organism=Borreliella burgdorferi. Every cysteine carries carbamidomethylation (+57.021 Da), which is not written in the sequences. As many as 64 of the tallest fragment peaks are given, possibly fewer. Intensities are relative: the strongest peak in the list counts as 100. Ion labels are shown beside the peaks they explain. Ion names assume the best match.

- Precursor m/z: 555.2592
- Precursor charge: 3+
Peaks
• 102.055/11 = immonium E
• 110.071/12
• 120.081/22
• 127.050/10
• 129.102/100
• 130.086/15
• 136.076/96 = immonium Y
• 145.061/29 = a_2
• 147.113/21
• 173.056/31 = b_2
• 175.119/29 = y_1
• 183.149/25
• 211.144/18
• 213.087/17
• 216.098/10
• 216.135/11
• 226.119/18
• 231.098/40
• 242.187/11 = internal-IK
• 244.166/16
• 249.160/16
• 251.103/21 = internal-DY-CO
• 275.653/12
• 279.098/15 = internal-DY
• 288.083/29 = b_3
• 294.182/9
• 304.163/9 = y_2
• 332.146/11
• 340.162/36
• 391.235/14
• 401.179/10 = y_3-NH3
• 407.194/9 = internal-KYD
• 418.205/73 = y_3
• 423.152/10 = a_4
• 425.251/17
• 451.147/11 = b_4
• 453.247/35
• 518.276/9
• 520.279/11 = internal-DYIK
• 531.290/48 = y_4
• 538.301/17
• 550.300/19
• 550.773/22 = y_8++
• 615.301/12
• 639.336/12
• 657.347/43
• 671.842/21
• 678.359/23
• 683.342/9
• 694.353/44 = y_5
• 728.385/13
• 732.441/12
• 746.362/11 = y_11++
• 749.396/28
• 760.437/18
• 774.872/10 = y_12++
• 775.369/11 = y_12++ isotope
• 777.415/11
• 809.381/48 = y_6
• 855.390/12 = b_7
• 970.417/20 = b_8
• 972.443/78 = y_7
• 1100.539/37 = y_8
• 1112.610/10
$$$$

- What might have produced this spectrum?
  N(+0.98)GDYIKYDYINER
Chance of being right: 99%
Other candidates: none

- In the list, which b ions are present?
  b2, b3, b4, b7 and b8.

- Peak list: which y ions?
  y1, y2, y3, y4, y5, y6, y7, y8, y11 and y12.

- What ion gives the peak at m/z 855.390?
  Assignment for m/z 855.390: b_7, i.e. the first 7 residues (NGDYIKY), charge 1+.

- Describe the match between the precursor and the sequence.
  By calculation the m/z is 555.2581, which means an error of +1.9 ppm.